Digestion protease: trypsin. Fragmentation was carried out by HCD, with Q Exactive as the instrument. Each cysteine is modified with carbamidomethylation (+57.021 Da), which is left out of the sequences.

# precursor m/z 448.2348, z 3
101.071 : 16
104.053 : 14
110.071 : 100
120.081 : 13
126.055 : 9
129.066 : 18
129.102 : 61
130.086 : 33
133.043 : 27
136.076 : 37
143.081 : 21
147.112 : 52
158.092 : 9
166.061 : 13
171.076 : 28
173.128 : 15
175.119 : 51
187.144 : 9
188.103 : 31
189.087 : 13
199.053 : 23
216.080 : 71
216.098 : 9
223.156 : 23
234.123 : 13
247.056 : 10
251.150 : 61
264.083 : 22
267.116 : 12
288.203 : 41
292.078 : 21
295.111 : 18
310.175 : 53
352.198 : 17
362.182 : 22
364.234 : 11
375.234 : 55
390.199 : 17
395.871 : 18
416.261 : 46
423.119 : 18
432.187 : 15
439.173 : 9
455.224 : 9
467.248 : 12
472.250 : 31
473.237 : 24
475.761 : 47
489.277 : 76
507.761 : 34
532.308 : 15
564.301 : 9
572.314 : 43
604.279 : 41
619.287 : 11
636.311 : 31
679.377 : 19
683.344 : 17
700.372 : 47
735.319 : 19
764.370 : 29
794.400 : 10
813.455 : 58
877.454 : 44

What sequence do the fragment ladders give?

Neutral mass 1341.683 Da (precursor m/z 448.2348, 3+).

y ions, from the C-terminus, starting at water plus a proton (19.018):
y1 175.119: +156.101 = R
y2 288.203: +113.084 = L/I
y3 375.234: +87.031 = S
y4 489.277: +114.043 = N
y5 636.311: +147.034 = M(+15.99)
y6 764.370: +128.059 = Q
y7 877.454: +113.084 = L/I
From the last y ion to the whole peptide (MH+): 465.24 = a gap, left open

Putting the steps together: <465.24>LQM[Oxidation]NSLR. This is not a full sequence. Read L as L or I.

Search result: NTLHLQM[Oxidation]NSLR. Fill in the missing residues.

NTLH weighs 465.234, for the gap of 465.24.
Its calculated mass is 1341.682 Da, and the precursor gives 1341.683.

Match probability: 99%
Peak labels: 110.071 imm H, 489.277 y4, 813.455 y7-CH4SO, 375.234 y3, 175.119 y1, 475.761 y8-CH4SO++, 700.372 y6-CH4SO, 877.454 y7, 572.314 y5-CH4SO, 288.203 y2, 507.761 y8++, 188.103 a2, 636.311 y5, 472.250 y4-NH3, 764.370 y6, 352.198 int TLH, 101.071 imm Q, 104.053 imm M, 364.234 int LHL, 619.287 y5-NH3, 216.098 b2, 158.092 y1-NH3, 564.301 y9++